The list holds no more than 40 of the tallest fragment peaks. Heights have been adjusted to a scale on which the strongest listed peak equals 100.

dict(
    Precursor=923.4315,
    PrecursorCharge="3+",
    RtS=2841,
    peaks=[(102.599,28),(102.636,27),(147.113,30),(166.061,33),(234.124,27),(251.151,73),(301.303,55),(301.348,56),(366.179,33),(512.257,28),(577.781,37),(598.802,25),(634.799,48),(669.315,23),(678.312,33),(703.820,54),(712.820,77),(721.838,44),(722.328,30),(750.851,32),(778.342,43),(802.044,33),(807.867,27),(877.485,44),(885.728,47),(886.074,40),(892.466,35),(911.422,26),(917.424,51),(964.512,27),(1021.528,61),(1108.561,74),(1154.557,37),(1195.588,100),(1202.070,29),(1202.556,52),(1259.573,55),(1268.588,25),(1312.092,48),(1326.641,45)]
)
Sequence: IHDLREQMMNSSMSSGSGSLRTSEK
Assignment confidence: 99%
Other candidates: -
Elemental formula: C109H186N36O42S3; Explained intensity: 66%; Bond coverage: 14 of 24; Source protein: Disks large homolog 3 (Dlg3, P70175); Residues: 495-519; Taxon: Mus musculus; Precursor neutral mass: 2767.273 Da
Fragment matches:
147.113  y1
251.151  b2
366.179  b3
512.257  b8(2+)
577.781  b9(2+)
634.799  b10(2+)
669.315  b11-H2O(2+)
678.312  b11(2+)
712.820  b12-H2O(2+)
721.838  b12(2+)
750.851  y15(2+)
778.342  b13-H2O(2+)
807.867  y16(2+)
877.485  y8
892.466  b7
917.424  precursor-H2O(3+)
964.512  y9
1021.528  y10
1108.561  y11
1154.557  b9
1195.588  y12
1202.070  y22(2+)
1259.573  y23(2+)
1268.588  b10
1326.641  y13

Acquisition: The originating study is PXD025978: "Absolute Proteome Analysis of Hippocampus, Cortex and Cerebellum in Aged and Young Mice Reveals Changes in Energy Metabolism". The sample was obtained from Mus musculus. Digestion enzyme: trypsin. Which instrument and fragmentation? Q Exactive HF and HCD.